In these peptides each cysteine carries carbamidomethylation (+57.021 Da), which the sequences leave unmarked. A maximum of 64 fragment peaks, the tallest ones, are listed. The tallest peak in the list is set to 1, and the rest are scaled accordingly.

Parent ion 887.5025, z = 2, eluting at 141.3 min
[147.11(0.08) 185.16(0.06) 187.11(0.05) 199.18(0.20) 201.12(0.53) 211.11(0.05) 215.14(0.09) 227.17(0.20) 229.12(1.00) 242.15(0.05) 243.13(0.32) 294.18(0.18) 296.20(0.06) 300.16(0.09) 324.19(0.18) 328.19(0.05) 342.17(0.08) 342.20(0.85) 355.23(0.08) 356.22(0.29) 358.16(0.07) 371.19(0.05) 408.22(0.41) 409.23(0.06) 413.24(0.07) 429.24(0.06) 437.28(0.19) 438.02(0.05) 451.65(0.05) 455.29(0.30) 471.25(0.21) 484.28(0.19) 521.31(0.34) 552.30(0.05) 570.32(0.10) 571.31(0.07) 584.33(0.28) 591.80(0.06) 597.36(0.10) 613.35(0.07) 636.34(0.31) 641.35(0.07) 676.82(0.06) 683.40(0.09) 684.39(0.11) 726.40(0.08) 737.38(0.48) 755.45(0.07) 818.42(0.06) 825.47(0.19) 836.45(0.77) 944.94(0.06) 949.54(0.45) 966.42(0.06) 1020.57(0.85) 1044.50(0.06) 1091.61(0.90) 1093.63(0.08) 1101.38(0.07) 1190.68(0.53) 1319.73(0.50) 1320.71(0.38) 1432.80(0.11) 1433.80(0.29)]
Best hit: EVIIEVAAIVTDLNFK
Posterior probability: 99%
Competing matches: none
Monoisotopic mass: 1772.9924 Da
Precursor mass error: -1.1 ppm
Bond coverage: 14 of 15
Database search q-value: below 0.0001
Identified fragments:
229.12: b(2)
1091.61: y(10)
1020.57: y(9)
342.20: b(3)
836.45: y(7)
1190.68: y(11)
201.12: a(2)
1319.73: y(12)
737.38: y(6)
949.54: y(8)
408.22: y(3)
521.31: y(4)
243.13: int. IE
636.34: y(5)
455.29: b(4)
356.22: int. IIE
584.33: b(5)
199.18: int. II-28
227.17: int. II
437.28: b(4)-18
825.47: b(8)
324.19: b(3)-18
294.18: y(2)
1432.80: y(13)
683.40: b(6)
215.14: int. IE-28
300.16: int. EVA
355.23: int. VAAI
147.11: y(1)
413.24: int. IEVA
429.24: int. IVTD
242.15: int. VAA
211.11: b(2)-18
371.19: int. EVAA

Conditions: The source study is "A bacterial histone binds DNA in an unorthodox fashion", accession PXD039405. The proteins were cleaved with trypsin. Frag. method: HCD.